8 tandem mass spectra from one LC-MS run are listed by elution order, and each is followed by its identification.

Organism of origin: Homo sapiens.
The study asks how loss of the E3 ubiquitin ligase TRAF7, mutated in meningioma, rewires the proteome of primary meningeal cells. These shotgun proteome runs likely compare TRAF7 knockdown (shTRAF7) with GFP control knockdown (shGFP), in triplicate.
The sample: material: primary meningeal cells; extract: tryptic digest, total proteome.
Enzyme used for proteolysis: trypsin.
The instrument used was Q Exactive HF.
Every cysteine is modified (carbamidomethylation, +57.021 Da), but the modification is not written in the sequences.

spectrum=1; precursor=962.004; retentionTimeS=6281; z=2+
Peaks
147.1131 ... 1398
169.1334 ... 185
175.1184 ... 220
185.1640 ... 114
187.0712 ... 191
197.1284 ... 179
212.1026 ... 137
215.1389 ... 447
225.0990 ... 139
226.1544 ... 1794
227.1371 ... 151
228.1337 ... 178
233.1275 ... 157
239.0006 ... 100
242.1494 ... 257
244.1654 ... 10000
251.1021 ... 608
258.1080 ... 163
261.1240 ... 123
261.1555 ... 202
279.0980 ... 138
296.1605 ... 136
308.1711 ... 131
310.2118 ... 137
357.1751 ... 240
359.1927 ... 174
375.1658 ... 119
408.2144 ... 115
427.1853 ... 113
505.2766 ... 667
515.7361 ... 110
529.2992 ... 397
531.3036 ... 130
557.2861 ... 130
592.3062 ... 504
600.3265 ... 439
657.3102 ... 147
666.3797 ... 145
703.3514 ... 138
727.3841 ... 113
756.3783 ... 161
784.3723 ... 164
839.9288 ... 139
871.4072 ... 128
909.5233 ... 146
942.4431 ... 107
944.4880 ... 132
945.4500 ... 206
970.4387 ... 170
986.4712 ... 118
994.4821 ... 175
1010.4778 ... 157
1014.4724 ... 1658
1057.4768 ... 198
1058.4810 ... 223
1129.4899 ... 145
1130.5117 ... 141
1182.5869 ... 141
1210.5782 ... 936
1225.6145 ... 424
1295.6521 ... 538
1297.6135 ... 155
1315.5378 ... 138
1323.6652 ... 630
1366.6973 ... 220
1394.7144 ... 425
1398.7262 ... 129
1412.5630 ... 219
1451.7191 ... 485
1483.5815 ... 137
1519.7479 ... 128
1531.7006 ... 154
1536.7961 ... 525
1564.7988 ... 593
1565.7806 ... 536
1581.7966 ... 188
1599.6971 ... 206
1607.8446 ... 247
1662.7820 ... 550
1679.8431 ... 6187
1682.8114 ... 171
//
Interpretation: RFGPYYTEPVIAGLDPK 0.99
Chemical formula: C91H135N21O25
Monoisotopic mass: 1921.9938 Da
Backbone bonds with an ion: 9 of 16
Protein: Proteasome subunit beta type-3 (PSMB3, P49720)
Neutral mass: 1921.993 Da
Fragment matches: y1 at 147.1131, y2 at 244.1654, y3 at 359.1927, y5 at 529.2992, y6 at 600.3265, y9 at 909.5233, b6 at 784.3723, b8 at 1014.4724, b10 at 1210.5782, b11 at 1323.6652, b12 at 1394.7144, b13 at 1451.7191, b14 at 1564.7988, b15 at 1679.8431, y2-H2O at 226.1544, y2-NH3 at 227.1371, a6 at 756.3783, a8 at 986.4712, a10 at 1182.5869, internal PV-CO at 169.1334, internal PV at 197.1284, internal PY-CO at 233.1275, internal IAG at 242.1494, internal PY at 261.1240, internal PVI at 310.2118, internal AGLD at 357.1751

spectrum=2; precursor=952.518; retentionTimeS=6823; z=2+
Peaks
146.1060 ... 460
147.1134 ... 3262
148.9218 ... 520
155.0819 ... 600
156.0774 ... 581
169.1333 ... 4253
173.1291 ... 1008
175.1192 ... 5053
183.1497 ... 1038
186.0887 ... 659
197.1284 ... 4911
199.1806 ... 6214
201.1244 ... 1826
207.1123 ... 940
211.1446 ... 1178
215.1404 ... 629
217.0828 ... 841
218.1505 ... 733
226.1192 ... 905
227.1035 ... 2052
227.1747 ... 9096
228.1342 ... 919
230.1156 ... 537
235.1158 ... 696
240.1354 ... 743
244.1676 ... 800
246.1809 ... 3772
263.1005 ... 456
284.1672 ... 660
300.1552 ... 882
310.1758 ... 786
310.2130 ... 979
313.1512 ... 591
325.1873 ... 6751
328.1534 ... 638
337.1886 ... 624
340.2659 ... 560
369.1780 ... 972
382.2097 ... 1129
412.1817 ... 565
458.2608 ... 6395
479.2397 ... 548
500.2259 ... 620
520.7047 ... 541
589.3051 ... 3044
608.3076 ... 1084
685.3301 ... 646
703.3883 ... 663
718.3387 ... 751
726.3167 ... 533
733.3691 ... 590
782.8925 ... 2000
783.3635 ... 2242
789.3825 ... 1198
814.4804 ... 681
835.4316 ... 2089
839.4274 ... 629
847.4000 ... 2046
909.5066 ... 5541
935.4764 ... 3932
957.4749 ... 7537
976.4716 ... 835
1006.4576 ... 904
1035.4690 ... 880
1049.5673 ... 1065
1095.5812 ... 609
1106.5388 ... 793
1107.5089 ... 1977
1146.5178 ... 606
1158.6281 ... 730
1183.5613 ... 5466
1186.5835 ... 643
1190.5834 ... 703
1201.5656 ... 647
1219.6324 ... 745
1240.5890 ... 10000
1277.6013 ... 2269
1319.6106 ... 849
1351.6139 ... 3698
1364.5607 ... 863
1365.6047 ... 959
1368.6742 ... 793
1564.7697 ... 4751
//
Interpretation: IILPVQGPEPAAEMPDVK 0.99
Chemical formula: C86H142N20O26S
Monoisotopic mass: 1903.0125 Da
Backbone bonds with an ion: 11 of 17
Protein: A-kinase anchor protein 13 (AKAP13, Q12802)
Neutral mass: 1903.021 Da
Fragment matches: y1 at 147.1134, y2 at 246.1809, y4 at 458.2608, y5 at 589.3051, y6 at 718.3387, y7 at 789.3825, y9 at 957.4749, y9++ at 479.2397, y11 at 1183.5613, y12 at 1240.5890, y15 at 1564.7697, y15++ at 782.8925, y16++ at 839.4274, b2 at 227.1747, b3 at 340.2659, y13-NH3 at 1351.6139, a2 at 199.1806, internal GP at 155.0819, internal PV-CO at 169.1333, internal LP-CO at 183.1497, internal QG at 186.0887, internal PV at 197.1284, internal LP at 211.1446, internal PE at 227.1035, internal VQ at 228.1342, internal PAA at 240.1354, internal LPV at 310.2130, internal PVQ at 325.1873, internal EPAA at 369.1780, internal PVQG at 382.2097, internal QGPE at 412.1817, internal PVQGPE at 608.3076

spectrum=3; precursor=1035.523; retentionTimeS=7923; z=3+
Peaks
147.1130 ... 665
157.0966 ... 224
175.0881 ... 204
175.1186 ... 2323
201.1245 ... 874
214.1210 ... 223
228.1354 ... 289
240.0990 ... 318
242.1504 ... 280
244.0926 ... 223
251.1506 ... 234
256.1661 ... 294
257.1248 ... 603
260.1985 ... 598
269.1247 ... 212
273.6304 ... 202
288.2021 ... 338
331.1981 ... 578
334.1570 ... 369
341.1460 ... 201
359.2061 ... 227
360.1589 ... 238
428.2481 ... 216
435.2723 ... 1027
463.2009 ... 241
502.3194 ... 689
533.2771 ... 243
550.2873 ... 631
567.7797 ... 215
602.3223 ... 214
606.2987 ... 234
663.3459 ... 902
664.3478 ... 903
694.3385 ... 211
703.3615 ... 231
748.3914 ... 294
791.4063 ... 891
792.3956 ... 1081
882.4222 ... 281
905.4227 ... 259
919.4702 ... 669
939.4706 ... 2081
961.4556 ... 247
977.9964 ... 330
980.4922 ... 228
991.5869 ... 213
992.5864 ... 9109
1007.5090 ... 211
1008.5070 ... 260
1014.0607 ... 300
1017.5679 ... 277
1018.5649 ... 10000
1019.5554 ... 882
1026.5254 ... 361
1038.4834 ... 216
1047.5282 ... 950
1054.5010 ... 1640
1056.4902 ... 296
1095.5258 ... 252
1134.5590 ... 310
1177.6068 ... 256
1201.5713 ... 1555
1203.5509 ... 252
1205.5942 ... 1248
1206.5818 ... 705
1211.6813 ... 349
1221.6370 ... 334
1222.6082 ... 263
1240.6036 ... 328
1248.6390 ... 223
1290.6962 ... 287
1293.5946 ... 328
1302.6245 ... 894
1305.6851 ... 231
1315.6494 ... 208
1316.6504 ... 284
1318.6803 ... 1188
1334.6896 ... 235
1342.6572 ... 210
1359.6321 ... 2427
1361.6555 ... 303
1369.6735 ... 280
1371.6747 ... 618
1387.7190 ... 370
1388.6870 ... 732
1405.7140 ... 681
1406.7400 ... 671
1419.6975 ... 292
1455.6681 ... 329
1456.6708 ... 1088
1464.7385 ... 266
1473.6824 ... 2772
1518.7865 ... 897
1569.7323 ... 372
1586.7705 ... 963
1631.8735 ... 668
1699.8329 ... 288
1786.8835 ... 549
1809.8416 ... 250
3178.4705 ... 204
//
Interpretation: YRTEIQQQSALSLLNGTFDFQNDFLR 0.99
Chemical formula: C138H210N38O44
Monoisotopic mass: 3103.5363 Da
Backbone bonds with an ion: 21 of 25
Protein: Signal recognition particle receptor subunit alpha (SRPRA, P08240)
Neutral mass: 3103.547 Da
Fragment matches: y1 at 175.1186, y2 at 288.2021, y3 at 435.2723, y5 at 664.3478, y6 at 792.3956, y7 at 939.4706, y8 at 1054.5010, y9 at 1201.5713, y10 at 1302.6245, y11 at 1359.6321, y12 at 1473.6824, y13 at 1586.7705, y14 at 1699.8329, y15 at 1786.8835, y23++ at 1342.6572, b5 at 663.3459, b6 at 791.4063, b7 at 919.4702, b8 at 1047.5282, b9 at 1134.5590, b9++ at 567.7797, b10 at 1205.5942, b11 at 1318.6803, b12 at 1405.7140, b12++ at 703.3615, b13 at 1518.7865, b14 at 1631.8735, y4-NH3 at 533.2771, y12-H2O at 1455.6681, y12-NH3 at 1456.6708, y13-NH3 at 1569.7323, b12-H2O at 1387.7190, b12-NH3 at 1388.6870, b12-H2O++ at 694.3385, a10 at 1177.6068, internal LS at 201.1245, internal LN at 228.1354, internal IQ at 242.1504, internal QQ at 257.1248, internal SLLN at 428.2481

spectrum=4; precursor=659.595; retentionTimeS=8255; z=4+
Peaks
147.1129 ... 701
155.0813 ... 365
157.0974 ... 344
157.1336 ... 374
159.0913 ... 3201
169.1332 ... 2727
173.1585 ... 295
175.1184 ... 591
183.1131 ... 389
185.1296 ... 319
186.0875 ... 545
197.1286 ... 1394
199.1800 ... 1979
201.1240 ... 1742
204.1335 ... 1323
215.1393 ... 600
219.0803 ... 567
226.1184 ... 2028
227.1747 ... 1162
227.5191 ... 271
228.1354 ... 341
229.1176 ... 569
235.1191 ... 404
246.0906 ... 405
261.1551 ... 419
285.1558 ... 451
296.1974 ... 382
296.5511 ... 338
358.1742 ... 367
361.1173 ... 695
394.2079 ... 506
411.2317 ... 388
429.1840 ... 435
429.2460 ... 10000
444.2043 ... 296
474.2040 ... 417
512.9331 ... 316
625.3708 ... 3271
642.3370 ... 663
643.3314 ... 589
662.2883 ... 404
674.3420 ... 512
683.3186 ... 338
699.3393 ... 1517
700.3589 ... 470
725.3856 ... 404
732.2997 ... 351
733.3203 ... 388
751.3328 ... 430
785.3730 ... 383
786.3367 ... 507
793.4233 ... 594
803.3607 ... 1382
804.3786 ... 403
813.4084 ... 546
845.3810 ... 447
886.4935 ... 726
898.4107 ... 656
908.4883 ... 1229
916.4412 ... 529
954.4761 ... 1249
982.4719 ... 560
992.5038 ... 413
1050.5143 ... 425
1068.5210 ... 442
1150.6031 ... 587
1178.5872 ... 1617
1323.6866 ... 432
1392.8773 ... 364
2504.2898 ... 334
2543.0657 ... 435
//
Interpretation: IDMNLTDLLGELQRDPWPVPQGK 0.90
Chemical formula: C117H187N31O36S
Monoisotopic mass: 2634.3476 Da
Backbone bonds with an ion: 9 of 22
Protein: Protein transport protein Sec23A (SEC23A, Q15436)
Neutral mass: 2634.351 Da
Fragment matches: y1 at 147.1129, y2 at 204.1335, y4 at 429.2460, y6 at 625.3708, y8 at 908.4883, b2 at 229.1176, b4 at 474.2040, b7 at 803.3607, b8 at 916.4412, y22-H2O at 2504.2898, b7-NH3 at 786.3367, b10-H2O at 1068.5210, a2 at 201.1240, internal PV-CO at 169.1332, internal QG at 186.0875, internal PV at 197.1286, internal LL-CO at 199.1800, internal LT at 215.1393, internal PQ at 226.1184, internal LL at 227.1747, internal NL at 228.1354, internal MN at 246.0906, internal DMN at 361.1173, immonium W at 159.0913

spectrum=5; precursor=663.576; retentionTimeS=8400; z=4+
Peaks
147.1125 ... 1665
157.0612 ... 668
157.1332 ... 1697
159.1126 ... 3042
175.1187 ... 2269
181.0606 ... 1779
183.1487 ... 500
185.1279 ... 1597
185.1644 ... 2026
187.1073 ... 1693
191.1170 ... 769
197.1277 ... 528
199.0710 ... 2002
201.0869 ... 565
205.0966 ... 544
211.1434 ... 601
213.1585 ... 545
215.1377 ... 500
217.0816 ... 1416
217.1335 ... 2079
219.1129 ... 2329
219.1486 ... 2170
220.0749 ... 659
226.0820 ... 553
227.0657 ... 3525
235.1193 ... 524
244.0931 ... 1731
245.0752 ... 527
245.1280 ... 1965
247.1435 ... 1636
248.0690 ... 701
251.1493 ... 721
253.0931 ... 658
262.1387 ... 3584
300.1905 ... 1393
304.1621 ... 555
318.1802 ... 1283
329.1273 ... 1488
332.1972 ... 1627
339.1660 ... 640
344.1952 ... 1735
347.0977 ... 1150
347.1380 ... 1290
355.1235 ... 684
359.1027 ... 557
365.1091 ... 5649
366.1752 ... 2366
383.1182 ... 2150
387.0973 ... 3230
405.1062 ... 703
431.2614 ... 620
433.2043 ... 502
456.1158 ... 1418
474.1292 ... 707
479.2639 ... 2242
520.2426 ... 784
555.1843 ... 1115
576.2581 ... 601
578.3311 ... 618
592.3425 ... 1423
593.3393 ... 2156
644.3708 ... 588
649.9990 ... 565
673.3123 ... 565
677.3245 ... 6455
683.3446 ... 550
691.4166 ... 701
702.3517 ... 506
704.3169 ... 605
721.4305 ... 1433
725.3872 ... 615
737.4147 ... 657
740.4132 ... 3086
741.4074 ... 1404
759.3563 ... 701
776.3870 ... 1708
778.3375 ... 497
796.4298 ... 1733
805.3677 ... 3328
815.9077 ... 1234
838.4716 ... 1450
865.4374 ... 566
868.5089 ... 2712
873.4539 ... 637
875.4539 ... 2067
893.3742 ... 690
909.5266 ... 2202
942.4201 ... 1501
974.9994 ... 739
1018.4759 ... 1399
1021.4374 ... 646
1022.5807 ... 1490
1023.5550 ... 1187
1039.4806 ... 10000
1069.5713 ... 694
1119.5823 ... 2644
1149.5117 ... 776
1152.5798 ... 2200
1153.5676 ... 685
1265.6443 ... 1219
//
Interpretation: EDCSVLAFVLDHLLPHTQNAEDK 0.99
Chemical formula: C115H179N31O39S
Monoisotopic mass: 2650.2697 Da
Backbone bonds with an ion: 14 of 22
Protein: E3 ubiquitin-protein ligase HUWE1 (HUWE1, Q7Z6Z7)
Neutral mass: 2650.275 Da
Fragment matches: y1 at 147.1125, y2 at 262.1387, y5 at 576.2581, y6 at 704.3169, y7 at 805.3677, y8 at 942.4201, y9 at 1039.4806, y9++ at 520.2426, y10 at 1152.5798, y11 at 1265.6443, y13++ at 759.3563, y14++ at 815.9077, y15++ at 865.4374, b2 at 245.0752, b3 at 405.1062, b17+++ at 649.9990, b2-H2O at 227.0657, b3-H2O at 387.0973, b4-H2O at 474.1292, a2 at 217.0816, internal SVL at 300.1905, internal AFV at 318.1802, internal CSV-H2O at 329.1273, internal LAF at 332.1972, internal CSV at 347.1380, internal LDH at 366.1752, internal VLAF at 431.2614

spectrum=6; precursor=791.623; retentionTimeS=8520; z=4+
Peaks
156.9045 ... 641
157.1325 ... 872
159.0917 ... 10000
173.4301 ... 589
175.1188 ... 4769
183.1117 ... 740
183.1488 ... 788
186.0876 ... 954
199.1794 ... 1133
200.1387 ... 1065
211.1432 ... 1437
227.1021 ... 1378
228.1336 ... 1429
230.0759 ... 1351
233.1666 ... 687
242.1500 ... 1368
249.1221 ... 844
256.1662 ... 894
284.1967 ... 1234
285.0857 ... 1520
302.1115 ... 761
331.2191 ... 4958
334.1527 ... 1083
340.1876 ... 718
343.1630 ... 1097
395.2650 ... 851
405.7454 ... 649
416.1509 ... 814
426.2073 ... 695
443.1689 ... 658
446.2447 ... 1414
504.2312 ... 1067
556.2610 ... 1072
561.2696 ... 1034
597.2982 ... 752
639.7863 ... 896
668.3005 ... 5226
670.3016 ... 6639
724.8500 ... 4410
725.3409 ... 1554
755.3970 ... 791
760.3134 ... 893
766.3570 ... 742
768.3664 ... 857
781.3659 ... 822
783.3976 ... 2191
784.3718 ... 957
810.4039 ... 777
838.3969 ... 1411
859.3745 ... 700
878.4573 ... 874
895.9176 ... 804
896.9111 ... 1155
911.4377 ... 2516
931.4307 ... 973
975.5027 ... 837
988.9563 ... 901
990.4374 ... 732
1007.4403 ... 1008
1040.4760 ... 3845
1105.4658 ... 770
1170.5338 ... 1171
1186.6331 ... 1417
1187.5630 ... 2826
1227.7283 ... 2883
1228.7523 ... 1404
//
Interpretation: LPESENLQEFWDNLIGGVDMVTDDDRR 0.98
Chemical formula: C135H207N37O49S
Monoisotopic mass: 3162.4564 Da
Backbone bonds with an ion: 18 of 26
Protein: Fatty acid synthase (FASN, P49327)
Neutral mass: 3162.463 Da
Fragment matches: y1 at 175.1188, y2 at 331.2191, y3 at 446.2447, y4 at 561.2696, y8 at 1007.4403, y8++ at 504.2312, y11++ at 639.7863, y12++ at 668.3005, y13++ at 724.8500, y15++ at 838.3969, y16++ at 895.9176, y17++ at 988.9563, b2 at 211.1432, b3 at 340.1876, b5 at 556.2610, b6 at 670.3016, b7 at 783.3976, b8 at 911.4377, b9 at 1040.4760, b10 at 1187.5630, y6-NH3 at 760.3134, y7-NH3 at 859.3745, y8-NH3 at 990.4374, y9-NH3 at 1105.4658, b7-NH3 at 766.3570, b10-NH3 at 1170.5338, a2 at 183.1488, internal NL-CO at 200.1387, internal PE at 227.1021, internal NL at 228.1336, internal DN at 230.0759, internal LQ at 242.1500, internal LIG at 284.1967, internal WD at 302.1115, internal FW at 334.1527, internal DNL at 343.1630, immonium W at 159.0917

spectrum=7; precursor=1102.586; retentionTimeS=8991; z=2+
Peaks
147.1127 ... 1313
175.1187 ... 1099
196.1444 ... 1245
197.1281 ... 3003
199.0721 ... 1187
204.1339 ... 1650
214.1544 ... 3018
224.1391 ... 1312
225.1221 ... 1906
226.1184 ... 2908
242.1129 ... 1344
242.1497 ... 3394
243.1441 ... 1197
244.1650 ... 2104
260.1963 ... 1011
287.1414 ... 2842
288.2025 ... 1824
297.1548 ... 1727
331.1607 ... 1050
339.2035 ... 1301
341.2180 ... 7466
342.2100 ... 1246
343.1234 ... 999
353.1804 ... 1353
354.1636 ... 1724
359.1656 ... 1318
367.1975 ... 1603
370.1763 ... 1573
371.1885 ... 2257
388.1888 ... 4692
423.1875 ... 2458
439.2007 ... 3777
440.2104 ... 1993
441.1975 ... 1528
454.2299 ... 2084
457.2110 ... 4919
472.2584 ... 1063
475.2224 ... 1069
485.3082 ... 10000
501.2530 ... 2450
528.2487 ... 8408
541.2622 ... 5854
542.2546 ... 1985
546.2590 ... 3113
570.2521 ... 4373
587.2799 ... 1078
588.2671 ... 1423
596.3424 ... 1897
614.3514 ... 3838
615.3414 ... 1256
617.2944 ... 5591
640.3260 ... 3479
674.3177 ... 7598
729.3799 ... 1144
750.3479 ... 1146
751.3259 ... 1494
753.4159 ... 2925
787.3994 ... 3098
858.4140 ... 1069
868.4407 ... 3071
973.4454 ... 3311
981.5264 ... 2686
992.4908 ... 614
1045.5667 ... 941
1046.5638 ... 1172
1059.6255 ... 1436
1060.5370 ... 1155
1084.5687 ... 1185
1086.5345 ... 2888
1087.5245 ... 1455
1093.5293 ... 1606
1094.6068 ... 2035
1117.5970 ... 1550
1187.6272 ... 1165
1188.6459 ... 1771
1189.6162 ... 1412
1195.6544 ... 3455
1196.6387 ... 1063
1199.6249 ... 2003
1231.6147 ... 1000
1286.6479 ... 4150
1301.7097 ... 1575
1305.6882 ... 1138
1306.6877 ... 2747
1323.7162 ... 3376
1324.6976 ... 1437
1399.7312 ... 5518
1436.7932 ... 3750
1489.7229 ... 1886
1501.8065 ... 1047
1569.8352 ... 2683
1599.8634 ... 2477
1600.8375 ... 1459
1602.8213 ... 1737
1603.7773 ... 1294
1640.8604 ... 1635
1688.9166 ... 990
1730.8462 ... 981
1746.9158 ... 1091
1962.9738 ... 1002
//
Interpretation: QLESFYIQTLLDIVSSYGK 0.99
Chemical formula: C102H158N22O32
Monoisotopic mass: 2203.1413 Da
Backbone bonds with an ion: 17 of 18
Protein: Beta-hexosaminidase subunit alpha (HEXA, P06865)
Neutral mass: 2203.157 Da
Fragment matches: y1 at 147.1127, y2 at 204.1339, y3 at 367.1975, y4 at 454.2299, y5 at 541.2622, y6 at 640.3260, y7 at 753.4159, y8 at 868.4407, y9 at 981.5264, y10 at 1094.6068, y11 at 1195.6544, y12 at 1323.7162, y13 at 1436.7932, y14 at 1599.8634, y15 at 1746.9158, b2 at 242.1497, b3 at 371.1885, y12-NH3 at 1306.6877, b2-H2O at 224.1391, b2-NH3 at 225.1221, b3-H2O at 353.1804, b3-NH3 at 354.1636, b4-H2O at 440.2104, b4-NH3 at 441.1975, b5-H2O at 587.2799, b5-NH3 at 588.2671, b6-H2O at 750.3479, b6-NH3 at 751.3259, b9-NH3 at 1093.5293, a2 at 214.1544

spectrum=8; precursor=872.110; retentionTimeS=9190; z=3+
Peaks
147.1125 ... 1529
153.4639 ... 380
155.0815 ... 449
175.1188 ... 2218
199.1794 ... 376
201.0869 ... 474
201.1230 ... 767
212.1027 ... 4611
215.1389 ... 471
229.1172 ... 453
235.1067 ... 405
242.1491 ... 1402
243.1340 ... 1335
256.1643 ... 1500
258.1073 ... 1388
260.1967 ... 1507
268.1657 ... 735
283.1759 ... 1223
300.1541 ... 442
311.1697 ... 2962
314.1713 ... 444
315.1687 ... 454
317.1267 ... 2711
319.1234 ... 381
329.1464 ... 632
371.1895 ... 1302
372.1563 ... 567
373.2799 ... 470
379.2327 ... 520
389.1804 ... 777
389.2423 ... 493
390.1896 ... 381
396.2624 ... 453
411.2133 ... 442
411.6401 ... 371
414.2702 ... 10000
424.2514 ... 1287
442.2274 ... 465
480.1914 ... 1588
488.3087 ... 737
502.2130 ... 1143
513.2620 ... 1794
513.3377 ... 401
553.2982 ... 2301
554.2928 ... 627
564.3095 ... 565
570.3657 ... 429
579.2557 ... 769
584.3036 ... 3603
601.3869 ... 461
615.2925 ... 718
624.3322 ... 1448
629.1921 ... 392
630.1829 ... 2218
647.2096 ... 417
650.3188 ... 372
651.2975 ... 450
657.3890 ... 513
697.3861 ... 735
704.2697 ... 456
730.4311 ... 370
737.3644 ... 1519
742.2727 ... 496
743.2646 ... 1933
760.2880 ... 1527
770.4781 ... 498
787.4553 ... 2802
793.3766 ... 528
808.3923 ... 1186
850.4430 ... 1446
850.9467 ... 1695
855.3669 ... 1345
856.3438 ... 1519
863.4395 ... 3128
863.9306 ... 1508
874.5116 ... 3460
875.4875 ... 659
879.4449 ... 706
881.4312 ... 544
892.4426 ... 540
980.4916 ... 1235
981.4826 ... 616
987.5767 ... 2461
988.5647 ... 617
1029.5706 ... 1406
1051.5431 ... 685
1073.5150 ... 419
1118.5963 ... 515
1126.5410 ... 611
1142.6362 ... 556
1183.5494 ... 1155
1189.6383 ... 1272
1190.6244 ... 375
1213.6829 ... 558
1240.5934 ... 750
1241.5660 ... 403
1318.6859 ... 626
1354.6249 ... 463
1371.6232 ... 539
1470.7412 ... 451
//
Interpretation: QCENDIIPNVLEAMISGELDILK 0.99
Chemical formula: C112H188N28O39S2
Monoisotopic mass: 2613.3030 Da
Backbone bonds with an ion: 14 of 22
Protein: Mitochondrial import inner membrane translocase subunit TIM44 (TIMM44, O43615)
Neutral mass: 2613.308 Da
Fragment matches: y1 at 147.1125, y2 at 260.1967, y3 at 373.2799, y4 at 488.3087, y5 at 601.3869, y6 at 730.4311, y7 at 787.4553, y9 at 987.5767, y10 at 1118.5963, y11 at 1189.6383, y12 at 1318.6859, b5 at 647.2096, b6 at 760.2880, b10 at 1183.5494, b5-H2O at 629.1921, b5-NH3 at 630.1829, b6-H2O at 742.2727, b6-NH3 at 743.2646, b7-H2O at 855.3669, b7-NH3 at 856.3438, internal GEL at 300.1541, internal PNV at 311.1697, internal LEA at 314.1713, internal IPNV at 424.2514, internal PNVLE at 553.2982, internal PNVLEA at 624.3322